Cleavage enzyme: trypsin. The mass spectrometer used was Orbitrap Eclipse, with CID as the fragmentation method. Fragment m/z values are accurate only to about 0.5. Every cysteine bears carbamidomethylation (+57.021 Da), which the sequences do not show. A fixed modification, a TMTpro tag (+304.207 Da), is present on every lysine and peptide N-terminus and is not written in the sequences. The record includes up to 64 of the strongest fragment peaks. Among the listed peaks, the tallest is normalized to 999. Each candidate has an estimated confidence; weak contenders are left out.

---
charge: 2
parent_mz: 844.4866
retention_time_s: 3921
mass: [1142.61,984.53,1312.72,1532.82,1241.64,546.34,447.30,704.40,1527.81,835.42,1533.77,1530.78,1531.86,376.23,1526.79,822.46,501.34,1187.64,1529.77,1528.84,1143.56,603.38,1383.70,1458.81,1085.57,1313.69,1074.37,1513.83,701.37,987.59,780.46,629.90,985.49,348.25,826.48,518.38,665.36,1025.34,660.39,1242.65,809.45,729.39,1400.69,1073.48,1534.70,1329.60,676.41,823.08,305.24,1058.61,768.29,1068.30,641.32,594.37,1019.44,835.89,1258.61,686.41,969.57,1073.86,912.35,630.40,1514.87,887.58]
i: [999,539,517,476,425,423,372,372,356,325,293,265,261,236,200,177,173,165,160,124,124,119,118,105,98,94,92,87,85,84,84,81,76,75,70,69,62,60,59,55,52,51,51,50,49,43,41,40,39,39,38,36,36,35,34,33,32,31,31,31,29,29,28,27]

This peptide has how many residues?
Its length is 15 residues.

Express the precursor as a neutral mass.
1686.959 Da. Working: subtract the proton mass 1.00728 from the m/z, then multiply by 2.

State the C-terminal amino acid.
Residue: arginine (R).

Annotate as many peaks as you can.
501.34	y5
630.40	y6
701.37	y7
887.58	y9
984.53	y10
1085.57	y11
1142.61	y12
1241.64	y13
1312.72	y14
376.23	b1
447.30	b2
546.34	b3
603.38	b4
704.40	b5
987.59	b8
1058.61	b9
1187.64	b10
1258.61	b11
1329.60	b12
1400.69	b13
1513.83	b14
686.41	b5-H2O
969.57	b8-H2O
1383.70	b13-NH3
348.25	a1
518.38	a3
676.41	a5
835.42	precursor-H2O^2
985.49	y10 M+1
1143.56	y12 M+1
1242.65	y13 M+1
1313.69	y14 M+1
1514.87	b14 M+1

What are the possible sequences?
AAVGTPSVAEAAALR
Probability: 0.99

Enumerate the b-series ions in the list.
b1, b2, b3, b4, b5, b8, b9, b10, b11, b12, b13 and b14.

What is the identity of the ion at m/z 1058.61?
Peak m/z 1058.61 -> b9: the first 9 residues (AAVGTPSVA), charge 1+.

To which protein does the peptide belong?
Aminotransferase (KY5_1773, A0A291Q4X3), residues 98 to 112.